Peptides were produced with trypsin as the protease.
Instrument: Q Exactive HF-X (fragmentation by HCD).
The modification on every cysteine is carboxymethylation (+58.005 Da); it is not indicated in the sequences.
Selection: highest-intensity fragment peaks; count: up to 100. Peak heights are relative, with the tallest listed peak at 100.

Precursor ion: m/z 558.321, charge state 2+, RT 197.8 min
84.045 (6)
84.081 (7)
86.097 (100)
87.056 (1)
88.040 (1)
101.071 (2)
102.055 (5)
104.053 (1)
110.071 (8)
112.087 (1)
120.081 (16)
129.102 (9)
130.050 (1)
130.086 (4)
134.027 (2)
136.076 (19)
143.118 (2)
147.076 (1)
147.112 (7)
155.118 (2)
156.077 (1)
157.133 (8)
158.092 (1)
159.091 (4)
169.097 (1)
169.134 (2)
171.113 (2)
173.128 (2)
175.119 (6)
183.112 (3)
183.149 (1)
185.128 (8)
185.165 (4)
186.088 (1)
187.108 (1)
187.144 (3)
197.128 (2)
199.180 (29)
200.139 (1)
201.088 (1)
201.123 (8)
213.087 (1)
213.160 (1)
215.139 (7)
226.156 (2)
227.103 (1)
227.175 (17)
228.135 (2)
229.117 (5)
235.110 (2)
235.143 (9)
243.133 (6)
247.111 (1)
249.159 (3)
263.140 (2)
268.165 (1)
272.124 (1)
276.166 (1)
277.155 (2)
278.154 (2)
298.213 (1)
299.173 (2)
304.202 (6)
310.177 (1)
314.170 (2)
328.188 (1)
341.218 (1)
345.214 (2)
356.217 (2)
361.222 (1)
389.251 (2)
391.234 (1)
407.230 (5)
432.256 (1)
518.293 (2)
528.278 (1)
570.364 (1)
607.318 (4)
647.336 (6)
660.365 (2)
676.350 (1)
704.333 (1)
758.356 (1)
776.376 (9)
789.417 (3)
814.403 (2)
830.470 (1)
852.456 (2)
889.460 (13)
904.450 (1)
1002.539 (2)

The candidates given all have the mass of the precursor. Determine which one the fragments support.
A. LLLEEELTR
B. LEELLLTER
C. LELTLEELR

LLLEEELTR (A). Matched b and y fragment ions: 9 for A, 4 for B and 4 for C.

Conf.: 99%
Ion assignments: 175.12 [y1] | 276.17 [y2] | 389.25 [y3] | 518.29 [y4] | 647.34 [y5] | 776.38 [y6] | 889.46 [y7] | 1002.54 [y8] | 227.18 [b2] | 158.09 [y1-17] | 199.18 [a2] | 187.14 [internal LT-28] | 197.13 [internal LT-18] | 215.14 [internal LT] | 243.13 [internal LE] | 356.22 [internal LLE] | 84.05 [immonium E-18] | 86.10 [immonium L/I] | 102.06 [immonium E] | 112.09 [immonium R-17]